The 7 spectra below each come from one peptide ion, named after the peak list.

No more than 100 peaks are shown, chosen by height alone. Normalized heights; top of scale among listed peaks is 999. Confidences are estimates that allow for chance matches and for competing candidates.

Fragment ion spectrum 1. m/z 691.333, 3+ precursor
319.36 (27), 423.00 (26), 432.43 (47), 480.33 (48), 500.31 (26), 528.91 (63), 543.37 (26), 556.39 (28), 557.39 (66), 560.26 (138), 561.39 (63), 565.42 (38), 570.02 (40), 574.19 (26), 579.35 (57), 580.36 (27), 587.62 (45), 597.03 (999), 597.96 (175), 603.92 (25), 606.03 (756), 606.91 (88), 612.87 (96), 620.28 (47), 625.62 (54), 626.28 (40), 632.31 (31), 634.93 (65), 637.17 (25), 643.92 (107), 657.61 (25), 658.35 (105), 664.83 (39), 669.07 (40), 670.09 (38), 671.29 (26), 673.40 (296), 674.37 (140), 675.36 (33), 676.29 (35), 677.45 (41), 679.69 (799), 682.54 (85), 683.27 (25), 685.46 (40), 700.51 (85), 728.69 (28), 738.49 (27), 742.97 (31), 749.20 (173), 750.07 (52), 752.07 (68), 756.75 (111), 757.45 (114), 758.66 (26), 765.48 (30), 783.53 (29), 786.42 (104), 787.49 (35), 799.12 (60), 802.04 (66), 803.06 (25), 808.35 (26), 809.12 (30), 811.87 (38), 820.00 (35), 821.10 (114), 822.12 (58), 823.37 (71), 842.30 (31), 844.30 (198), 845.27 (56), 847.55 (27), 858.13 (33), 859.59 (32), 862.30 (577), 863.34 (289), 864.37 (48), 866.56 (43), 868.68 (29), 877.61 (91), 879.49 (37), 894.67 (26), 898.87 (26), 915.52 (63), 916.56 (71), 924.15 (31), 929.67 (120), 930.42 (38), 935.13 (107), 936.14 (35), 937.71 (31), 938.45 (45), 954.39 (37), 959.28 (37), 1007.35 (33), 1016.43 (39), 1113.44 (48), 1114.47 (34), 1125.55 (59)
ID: EYHYGPDPPTEILQIDGK
Probability correct: 90%
Runners-up: n/a
Fragment assignments: y5 at 560.26, y6 at 673.40, y7 at 786.42, y8 at 915.52, y11^2 at 606.03, b7 at 862.30, b8 at 959.28, b11^2 at 643.92, b12^2 at 700.51, b13^2 at 756.75, b14^2 at 821.10, b15^2 at 877.61, b16^2 at 935.13, y11-18^2 at 597.03, b7-18 at 844.30, y5 isotope at 561.39, y6 isotope at 674.37, y7 isotope at 787.49, b7-18 isotope at 845.27, b7 isotope at 863.34

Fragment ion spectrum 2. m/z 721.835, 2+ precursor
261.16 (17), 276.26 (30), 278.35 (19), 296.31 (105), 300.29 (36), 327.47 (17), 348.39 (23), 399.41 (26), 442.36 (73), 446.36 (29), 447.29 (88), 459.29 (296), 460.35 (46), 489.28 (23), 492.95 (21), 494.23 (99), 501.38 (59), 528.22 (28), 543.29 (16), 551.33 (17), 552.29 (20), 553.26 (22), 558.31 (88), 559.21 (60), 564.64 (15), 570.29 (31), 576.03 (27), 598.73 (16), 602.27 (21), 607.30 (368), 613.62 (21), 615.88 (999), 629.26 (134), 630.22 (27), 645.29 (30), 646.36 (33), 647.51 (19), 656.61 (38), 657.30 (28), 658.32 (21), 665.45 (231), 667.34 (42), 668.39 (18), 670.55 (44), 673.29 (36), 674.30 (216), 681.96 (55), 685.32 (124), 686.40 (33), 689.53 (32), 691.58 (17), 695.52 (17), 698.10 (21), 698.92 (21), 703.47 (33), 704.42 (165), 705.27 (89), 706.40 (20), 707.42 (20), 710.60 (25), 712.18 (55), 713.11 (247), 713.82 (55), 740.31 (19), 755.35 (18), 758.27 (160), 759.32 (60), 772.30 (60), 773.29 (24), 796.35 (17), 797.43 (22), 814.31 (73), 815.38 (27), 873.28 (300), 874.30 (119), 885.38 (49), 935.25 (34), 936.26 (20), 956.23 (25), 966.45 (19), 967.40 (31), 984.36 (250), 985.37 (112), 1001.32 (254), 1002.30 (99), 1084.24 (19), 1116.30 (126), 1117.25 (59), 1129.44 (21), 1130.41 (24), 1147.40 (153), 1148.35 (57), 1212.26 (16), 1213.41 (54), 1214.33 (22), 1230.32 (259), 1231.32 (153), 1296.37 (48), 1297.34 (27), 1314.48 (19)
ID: LVNDKDEAVYC[+45.9877]K
Probability correct: 99%
Runners-up: n/a
Fragment assignments: y2 at 296.31, y3 at 459.29, y4 at 558.31, y5 at 629.26, y6 at 758.27, y7 at 873.28, y8 at 1001.32, y9 at 1116.30, y10 at 1230.32, y10^2 at 615.88, y11^2 at 665.45, b5 at 570.29, b6 at 685.32, b7 at 814.31, b8 at 885.38, b9 at 984.36, b10 at 1147.40, b11 at 1296.37, y10-17 at 1213.41, b5-17 at 553.26, b6-18 at 667.34, b7-17 at 797.43, b9-17 at 967.40, b10-18 at 1129.44, b10-17 at 1130.41, precursor-18^2 at 713.11, y3 isotope at 460.35, y5 isotope at 630.22, b6 isotope at 686.40, y6 isotope at 759.32, b7 isotope at 815.38, y7 isotope at 874.30, b9 isotope at 985.37, y8 isotope at 1002.30, y9 isotope at 1117.25, b10 isotope at 1148.35, y10-17 isotope at 1214.33, y10 isotope at 1231.32, b11 isotope at 1297.34

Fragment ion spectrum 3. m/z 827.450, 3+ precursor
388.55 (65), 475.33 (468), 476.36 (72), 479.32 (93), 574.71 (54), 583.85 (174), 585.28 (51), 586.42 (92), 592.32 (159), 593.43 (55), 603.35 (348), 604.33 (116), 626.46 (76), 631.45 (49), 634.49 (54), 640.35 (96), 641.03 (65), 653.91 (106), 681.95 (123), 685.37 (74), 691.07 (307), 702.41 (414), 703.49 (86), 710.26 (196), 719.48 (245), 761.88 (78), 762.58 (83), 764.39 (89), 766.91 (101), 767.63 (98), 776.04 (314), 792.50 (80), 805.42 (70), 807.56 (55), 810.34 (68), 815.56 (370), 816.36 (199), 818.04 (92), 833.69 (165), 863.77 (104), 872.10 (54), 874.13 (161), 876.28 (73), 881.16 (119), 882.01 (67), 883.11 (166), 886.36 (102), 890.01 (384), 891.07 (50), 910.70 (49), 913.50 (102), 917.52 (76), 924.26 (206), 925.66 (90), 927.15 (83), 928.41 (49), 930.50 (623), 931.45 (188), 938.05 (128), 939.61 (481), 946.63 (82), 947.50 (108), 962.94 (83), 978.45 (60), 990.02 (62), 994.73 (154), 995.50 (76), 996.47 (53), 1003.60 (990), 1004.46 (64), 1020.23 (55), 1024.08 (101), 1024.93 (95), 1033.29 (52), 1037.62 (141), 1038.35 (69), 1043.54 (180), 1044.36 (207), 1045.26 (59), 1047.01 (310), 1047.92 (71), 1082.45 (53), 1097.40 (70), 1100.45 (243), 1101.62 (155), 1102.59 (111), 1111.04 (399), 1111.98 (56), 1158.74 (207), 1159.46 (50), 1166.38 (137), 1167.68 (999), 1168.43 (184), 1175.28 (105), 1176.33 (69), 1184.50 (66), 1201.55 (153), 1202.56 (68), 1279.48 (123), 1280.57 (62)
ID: LQVEHTVTEEITGIDLVQSQIK
Probability correct: 99%
Runners-up: n/a
Fragment assignments: y4 at 475.33, y5 at 603.35, y6 at 702.41, y7 at 815.56, y8 at 930.50, y9 at 1043.54, y11 at 1201.55, b7 at 807.56, b9 at 1037.62, b10^2 at 583.85, b11^2 at 640.35, b12^2 at 691.07, b13^2 at 719.48, b14^2 at 776.04, b15^2 at 833.69, b16^2 at 890.01, b17^2 at 939.61, b18^2 at 1003.60, b19^2 at 1047.01, b20^2 at 1111.04, b21^2 at 1167.68, y6-17 at 685.37, y8-17 at 913.50, b12-18^2 at 681.95, b14-18^2 at 766.91, b21-18^2 at 1158.74, y4 isotope at 476.36, y5 isotope at 604.33, y6 isotope at 703.49, y7 isotope at 816.36, y8 isotope at 931.45, y11 isotope at 1202.56

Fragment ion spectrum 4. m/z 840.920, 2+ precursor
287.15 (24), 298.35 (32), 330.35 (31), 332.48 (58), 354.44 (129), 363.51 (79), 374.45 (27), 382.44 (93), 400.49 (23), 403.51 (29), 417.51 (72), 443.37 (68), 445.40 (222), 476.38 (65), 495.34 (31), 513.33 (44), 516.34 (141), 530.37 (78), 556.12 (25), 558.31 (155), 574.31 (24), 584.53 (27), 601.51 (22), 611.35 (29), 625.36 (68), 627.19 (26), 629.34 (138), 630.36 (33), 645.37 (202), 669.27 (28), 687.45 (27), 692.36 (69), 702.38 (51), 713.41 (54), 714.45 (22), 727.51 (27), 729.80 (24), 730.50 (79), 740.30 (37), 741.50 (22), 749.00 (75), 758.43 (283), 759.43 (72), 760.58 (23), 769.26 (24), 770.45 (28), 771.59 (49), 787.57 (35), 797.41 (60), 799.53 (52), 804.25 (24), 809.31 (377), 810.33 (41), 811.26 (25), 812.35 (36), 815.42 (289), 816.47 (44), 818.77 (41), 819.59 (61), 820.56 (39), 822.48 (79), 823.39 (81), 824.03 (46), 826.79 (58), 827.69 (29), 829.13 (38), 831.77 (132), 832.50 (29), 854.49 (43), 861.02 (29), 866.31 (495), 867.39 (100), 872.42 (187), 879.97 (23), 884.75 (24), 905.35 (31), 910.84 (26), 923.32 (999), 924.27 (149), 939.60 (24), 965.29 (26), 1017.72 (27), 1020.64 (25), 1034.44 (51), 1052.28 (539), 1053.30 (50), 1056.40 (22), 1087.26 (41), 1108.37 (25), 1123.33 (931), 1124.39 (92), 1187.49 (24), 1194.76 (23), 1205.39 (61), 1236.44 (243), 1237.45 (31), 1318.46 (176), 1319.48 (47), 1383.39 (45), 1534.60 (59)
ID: IALFIAEGGPSC[+45.9877]ISEK
Probability correct: 99%
Runners-up: n/a
Fragment assignments: y5 at 625.36, y7 at 809.31, y8 at 866.31, y9 at 923.32, y10 at 1052.28, y11 at 1123.33, y12 at 1236.44, b4 at 445.40, b5 at 558.31, b6 at 629.34, b7 at 758.43, b8 at 815.42, b9 at 872.42, b13 at 1318.46, b15 at 1534.60, y9-18 at 905.35, y10-18 at 1034.44, b6-18 at 611.35, b8-18 at 797.41, b9-18 at 854.49, b12-18 at 1187.49, a5 at 530.37, precursor-18^2 at 831.77, b6 isotope at 630.36, b7 isotope at 759.43, y7 isotope at 810.33, b8 isotope at 816.47, y8 isotope at 867.39, y9 isotope at 924.27, y10 isotope at 1053.30, y11 isotope at 1124.39, y12 isotope at 1237.45, b13 isotope at 1319.48

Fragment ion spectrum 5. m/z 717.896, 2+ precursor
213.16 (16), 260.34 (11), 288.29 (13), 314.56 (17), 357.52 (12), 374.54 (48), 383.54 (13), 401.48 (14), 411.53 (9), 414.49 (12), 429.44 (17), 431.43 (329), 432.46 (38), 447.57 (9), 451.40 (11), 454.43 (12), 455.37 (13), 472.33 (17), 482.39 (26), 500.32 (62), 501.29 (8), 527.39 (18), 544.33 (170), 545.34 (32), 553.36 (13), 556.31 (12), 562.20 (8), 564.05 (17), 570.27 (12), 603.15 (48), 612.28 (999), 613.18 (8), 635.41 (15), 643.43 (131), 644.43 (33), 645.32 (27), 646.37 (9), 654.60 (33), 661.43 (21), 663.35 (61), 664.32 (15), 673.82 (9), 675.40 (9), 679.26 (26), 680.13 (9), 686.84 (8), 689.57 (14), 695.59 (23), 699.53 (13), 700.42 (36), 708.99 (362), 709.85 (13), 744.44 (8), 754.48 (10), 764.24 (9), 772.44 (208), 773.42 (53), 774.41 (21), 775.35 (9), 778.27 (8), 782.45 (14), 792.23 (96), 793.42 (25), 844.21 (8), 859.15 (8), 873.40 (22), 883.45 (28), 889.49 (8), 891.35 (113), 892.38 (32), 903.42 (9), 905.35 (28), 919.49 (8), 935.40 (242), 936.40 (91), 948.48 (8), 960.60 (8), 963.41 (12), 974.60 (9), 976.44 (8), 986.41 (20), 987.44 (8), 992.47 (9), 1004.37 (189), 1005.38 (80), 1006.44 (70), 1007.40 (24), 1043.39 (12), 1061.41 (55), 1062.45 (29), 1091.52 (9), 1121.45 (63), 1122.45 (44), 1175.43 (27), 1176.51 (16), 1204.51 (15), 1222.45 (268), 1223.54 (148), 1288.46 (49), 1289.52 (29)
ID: LVTDAYEVLGNIK
Probability correct: 99%
Runners-up: n/a
Fragment assignments: y4 at 431.43, y5 at 544.33, y6 at 643.43, y7 at 772.44, y8 at 935.40, y10 at 1121.45, y11 at 1222.45, y11^2 at 612.28, y12^2 at 661.43, b5 at 500.32, b6 at 663.35, b7 at 792.23, b8 at 891.35, b9 at 1004.37, b10 at 1061.41, b11 at 1175.43, b12 at 1288.46, b8-18 at 873.40, b9-18 at 986.41, precursor-18^2 at 708.99, y4 isotope at 432.46, b5 isotope at 501.29, y5 isotope at 545.34, y6 isotope at 644.43, b6 isotope at 664.32, y7 isotope at 773.42, b7 isotope at 793.42, b8 isotope at 892.38, y8 isotope at 936.40, b9-18 isotope at 987.44, b9 isotope at 1005.38, b10 isotope at 1062.45, y10 isotope at 1122.45, b11 isotope at 1176.51, y11 isotope at 1223.54, b12 isotope at 1289.52

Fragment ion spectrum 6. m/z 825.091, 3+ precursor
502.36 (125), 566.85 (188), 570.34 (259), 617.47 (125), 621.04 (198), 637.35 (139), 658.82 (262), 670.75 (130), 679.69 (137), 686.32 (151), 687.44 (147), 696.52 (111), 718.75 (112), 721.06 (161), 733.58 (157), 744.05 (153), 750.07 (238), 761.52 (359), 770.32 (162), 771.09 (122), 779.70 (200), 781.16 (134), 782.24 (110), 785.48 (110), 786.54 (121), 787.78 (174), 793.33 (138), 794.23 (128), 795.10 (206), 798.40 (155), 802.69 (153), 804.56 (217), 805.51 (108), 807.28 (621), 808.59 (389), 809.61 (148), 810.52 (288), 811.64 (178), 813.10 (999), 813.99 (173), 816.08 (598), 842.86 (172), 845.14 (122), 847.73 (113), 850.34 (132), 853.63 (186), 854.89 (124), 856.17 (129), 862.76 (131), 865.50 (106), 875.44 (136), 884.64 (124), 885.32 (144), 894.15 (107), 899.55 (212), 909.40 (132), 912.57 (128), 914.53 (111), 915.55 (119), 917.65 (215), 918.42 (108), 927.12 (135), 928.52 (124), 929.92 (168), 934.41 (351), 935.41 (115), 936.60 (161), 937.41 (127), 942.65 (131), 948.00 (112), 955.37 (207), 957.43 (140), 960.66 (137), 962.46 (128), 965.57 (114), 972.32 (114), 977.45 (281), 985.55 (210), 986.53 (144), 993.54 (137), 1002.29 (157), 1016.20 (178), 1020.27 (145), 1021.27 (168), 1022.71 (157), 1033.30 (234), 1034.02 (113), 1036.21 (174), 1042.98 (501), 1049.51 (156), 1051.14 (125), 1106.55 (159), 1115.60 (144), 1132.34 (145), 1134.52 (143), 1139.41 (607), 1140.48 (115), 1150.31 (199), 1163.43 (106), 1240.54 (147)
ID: C[+45.9877]MNNLQAIVVTTPQEVALLDVR
Probability correct: 99%
Runners-up: n/a
Fragment assignments: y6 at 686.32, y7 at 785.48, y8 at 914.53, y10 at 1139.41, y11 at 1240.54, y13^2 at 721.06, y14^2 at 770.32, b6 at 750.07, b8 at 934.41, b9 at 1033.30, b10 at 1132.34, b17^2 at 929.92, b19^2 at 1042.98, y14-18^2 at 761.52, b8 isotope at 935.41, y10 isotope at 1140.48

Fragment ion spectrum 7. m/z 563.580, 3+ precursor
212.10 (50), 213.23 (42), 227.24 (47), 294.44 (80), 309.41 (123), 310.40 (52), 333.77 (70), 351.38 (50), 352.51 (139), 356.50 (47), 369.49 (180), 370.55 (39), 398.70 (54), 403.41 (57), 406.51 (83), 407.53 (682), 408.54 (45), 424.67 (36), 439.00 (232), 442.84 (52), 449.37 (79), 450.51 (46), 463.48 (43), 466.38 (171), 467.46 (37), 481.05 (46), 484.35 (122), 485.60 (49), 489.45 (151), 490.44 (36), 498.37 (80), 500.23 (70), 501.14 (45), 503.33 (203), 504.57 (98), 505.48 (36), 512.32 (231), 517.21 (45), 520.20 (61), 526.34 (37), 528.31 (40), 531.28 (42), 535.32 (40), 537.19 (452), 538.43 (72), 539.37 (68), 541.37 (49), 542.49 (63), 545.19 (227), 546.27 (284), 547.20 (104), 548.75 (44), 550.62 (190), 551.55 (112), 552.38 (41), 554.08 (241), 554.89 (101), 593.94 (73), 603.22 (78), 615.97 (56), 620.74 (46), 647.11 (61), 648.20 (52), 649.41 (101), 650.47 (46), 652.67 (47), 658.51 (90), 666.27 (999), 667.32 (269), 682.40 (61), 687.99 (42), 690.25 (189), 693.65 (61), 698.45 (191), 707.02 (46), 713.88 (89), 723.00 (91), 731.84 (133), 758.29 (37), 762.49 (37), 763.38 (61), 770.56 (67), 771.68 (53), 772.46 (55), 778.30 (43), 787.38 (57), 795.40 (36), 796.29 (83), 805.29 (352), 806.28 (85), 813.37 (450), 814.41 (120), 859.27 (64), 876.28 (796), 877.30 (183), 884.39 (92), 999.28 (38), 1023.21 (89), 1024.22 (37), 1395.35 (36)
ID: LLEQGC[+45.9877]DAFENEFK
Probability correct: 99%
Runners-up: n/a
Fragment assignments: y3^2 at 212.10, y4 at 537.19, y5 at 666.27, y6 at 813.37, y6^2 at 407.53, y7 at 884.39, y7^2 at 442.84, y8^2 at 500.23, y10^2 at 603.22, y12^2 at 731.84, b2 at 227.24, b4 at 484.35, b5 at 541.37, b6 at 690.25, b7 at 805.29, b8 at 876.28, b8^2 at 439.00, b9^2 at 512.32, b12^2 at 698.45, y4-17 at 520.20, y6-18 at 795.40, y6-17 at 796.29, b8-17 at 859.27, b9-18^2 at 503.33, b7 isotope at 806.28, y6 isotope at 814.41, b8 isotope at 877.30

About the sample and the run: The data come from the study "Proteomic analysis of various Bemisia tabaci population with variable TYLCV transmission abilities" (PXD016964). The biological material was derived from Bemisia tabaci. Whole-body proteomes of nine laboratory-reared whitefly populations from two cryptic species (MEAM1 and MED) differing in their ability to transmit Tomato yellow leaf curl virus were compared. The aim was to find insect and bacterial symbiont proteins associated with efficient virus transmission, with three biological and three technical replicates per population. Sample details: material: whole adult insects; medium: cotton seedlings. Proteolytic enzyme: trypsin. Mass spectrometer: LTQ Orbitrap Velos. Fragment tolerance: 0.5 m/z.